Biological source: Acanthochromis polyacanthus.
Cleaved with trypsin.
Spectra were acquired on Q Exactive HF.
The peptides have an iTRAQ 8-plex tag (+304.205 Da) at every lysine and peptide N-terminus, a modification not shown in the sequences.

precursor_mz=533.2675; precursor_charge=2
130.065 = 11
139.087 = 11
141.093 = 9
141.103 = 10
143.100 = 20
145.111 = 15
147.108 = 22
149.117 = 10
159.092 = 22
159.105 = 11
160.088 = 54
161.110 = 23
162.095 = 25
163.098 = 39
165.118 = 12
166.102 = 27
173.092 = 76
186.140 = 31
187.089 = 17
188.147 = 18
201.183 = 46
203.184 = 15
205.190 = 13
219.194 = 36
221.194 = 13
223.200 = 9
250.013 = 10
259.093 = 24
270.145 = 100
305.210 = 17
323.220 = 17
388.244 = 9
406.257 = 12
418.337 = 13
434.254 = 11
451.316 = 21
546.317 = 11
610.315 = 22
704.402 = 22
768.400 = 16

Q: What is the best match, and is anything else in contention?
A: TM(ox)GWPPG, very likely

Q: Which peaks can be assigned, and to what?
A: 159.092: W immonium, 173.092: y2, 270.145: y3, 305.210: intact tag, 406.257: b1, 546.317: b3-CH4SO, 610.315: b3